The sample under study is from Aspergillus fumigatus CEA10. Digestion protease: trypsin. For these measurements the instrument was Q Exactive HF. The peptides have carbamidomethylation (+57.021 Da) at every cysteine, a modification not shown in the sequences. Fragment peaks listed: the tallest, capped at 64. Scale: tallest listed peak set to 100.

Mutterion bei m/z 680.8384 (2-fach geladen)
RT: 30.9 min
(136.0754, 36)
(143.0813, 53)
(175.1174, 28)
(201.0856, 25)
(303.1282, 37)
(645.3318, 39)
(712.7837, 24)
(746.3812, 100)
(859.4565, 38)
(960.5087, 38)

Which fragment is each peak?
143.08  b2
175.12  y1
201.09  AE internal
645.33  y6
746.38  y7
859.46  y8
960.51  y9

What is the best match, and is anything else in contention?
AAEETITAEQAAR
Conf.: 0.99

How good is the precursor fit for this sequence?
The error is -0.6 ppm relative to the theoretical m/z of 680.8388.

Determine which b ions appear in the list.
b2.

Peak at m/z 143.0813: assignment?
The identity of the m/z 143.0813 peak is b2: the first 2 residues (AA), charge 1+.

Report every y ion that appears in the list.
y1, y6, y7, y8 and y9.